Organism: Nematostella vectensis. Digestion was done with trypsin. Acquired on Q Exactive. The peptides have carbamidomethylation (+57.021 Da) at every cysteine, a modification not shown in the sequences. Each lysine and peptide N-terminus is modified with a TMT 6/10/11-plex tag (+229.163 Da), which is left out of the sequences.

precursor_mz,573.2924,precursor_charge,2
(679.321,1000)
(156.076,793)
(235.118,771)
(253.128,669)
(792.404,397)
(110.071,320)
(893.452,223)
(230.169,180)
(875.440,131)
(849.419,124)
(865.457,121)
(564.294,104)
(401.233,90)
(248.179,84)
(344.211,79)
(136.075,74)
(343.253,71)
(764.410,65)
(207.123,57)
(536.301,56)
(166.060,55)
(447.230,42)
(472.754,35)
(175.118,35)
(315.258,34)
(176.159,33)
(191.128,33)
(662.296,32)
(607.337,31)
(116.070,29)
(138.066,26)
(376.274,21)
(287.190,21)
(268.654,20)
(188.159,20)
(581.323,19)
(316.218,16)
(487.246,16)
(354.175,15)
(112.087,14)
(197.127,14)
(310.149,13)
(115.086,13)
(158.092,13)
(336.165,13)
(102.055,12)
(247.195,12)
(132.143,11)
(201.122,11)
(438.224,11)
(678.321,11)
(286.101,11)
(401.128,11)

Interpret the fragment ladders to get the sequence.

Precursor neutral mass is 1144.570 Da (m/z 573.2924, charge state 2+).

y series, read from the C-terminus, starting from water plus a proton (19.018):
y1 156.076: +137.058 = H
y2 253.128: +97.052 = P
y3 354.175: +101.047 = T
The whole peptide (MH+) lies 791.40 above the last y ion, matching an unresolved gap

b fragments, read from the N-terminus, starting with one proton (1.007):
b1 344.211: +343.204 = N with the terminal +229.16
b2 401.233: +57.022 = G
b3 564.294: +163.061 = Y
b4 679.321: +115.027 = D
b5 792.404: +113.083 = L/I
b6 893.452: +101.048 = T
Subtract the last b ion from the whole peptide (MH+, less water): 234.11 = possibly A + Y, or F + S, or H + P (order not shown)

Record: peptide NGYDLTPH, matched; mass 1144.572 Da, calculated. The mass differences alone cannot distinguish L from I.

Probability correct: 99%
Labelled peaks:
110.071 → imm. H
136.075 → imm. Y
138.066 → y(1)-H2O
156.076 → y(1)
230.169 → tag ion
235.118 → y(2)-H2O
253.128 → y(2)
316.218 → a(1)
336.165 → y(3)-H2O
344.211 → b(1)
354.175 → y(3)
401.233 → b(2)
536.301 → a(3)
564.294 → b(3)
662.296 → b(4)-NH3
679.321 → b(4)
764.410 → a(5)
792.404 → b(5)
865.457 → a(6)
875.440 → b(6)-H2O
893.452 → b(6)